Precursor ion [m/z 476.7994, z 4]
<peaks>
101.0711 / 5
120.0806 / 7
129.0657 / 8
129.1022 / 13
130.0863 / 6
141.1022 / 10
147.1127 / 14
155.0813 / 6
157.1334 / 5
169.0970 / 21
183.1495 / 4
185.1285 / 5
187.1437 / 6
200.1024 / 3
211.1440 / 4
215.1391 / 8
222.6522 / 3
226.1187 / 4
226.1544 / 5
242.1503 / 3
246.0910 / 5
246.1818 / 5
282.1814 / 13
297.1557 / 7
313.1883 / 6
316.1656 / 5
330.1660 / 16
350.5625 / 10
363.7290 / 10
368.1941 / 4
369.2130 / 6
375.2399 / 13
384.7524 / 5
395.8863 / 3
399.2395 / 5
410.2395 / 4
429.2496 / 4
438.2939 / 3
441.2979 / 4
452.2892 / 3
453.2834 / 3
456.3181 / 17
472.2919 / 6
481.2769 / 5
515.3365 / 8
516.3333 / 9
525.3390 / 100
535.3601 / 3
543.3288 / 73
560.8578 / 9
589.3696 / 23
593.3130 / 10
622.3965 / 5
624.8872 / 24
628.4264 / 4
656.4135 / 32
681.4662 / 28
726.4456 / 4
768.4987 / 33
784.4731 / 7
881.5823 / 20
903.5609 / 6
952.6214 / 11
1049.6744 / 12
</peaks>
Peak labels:
| m/z | ion |
|---|---|
| 101.0711 | internal-AG-28 |
| 120.0806 | imm. F |
| 129.0657 | internal-AG |
| 129.1022 | y1-18 |
| 130.0863 | y1-17 |
| 141.1022 | internal-PA-28 |
| 147.1127 | y1 |
| 157.1334 | internal-AI-28 |
| 169.0970 | internal-PA |
| 185.1285 | internal-AI |
| 200.1024 | internal-AGA |
| 211.1440 | b2-17 |
| 226.1187 | internal-GAP |
| 226.1544 | internal-PK |
| 242.1503 | internal-IAG |
| 246.1818 | y2 |
| 282.1814 | internal-PAI |
| 297.1557 | internal-AGAP |
| 313.1883 | internal-SPK |
| 316.1656 | internal-FPA |
| 350.5625 | y10(3+) |
| 369.2130 | internal-PALS |
| 375.2399 | b3 |
| 384.7524 | y7(2+) |
| 410.2395 | internal-SPKP |
| 429.2496 | internal-FPAI |
| 441.2979 | y8(2+) |
| 456.3181 | y4 |
| 472.2919 | b4 |
| 481.2769 | internal-PAIAGA |
| 515.3365 | a5 |
| 516.3333 | y10-18(2+) |
| 525.3390 | y10(2+) |
| 535.3601 | internal-PKPLV |
| 543.3288 | b5 |
| 560.8578 | y11(2+) |
| 589.3696 | y12(2+) |
| 624.8872 | y13(2+) |
| 656.4135 | b6 |
| 681.4662 | y6 |
| 768.4987 | y7 |
| 784.4731 | b8 |
| 881.5823 | y8 |
| 952.6214 | y9 |
| 1049.6744 | y10 |
Hits:
  KVFPAIAGAPALSPKPLVK [very strong, 99%]
PTMs: none
Chemical formula: C92H154N22O21
Precursor error: +1.4 ppm
Bond coverage: 14 of 18
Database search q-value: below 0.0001
Protein: Hyalurononglucosaminidase (Amuc_0052, B2ULA9)
Residues: 577-595
Species: Akkermansia muciniphila
Stretches of unproven order: K1-F3, P14-K15, P16-L17

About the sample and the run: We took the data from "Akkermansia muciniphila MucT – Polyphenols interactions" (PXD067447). Material from Akkermansia muciniphila ATCC BAA-835 was analysed. Sample details: strain: MucT (ATCC BAA-835); material: cells; medium: basal medium; treatment: vehicle control; time: 21 h. Protein cleavage by trypsin. MS/MS on Orbitrap Exploris 480, fragmentation by HCD.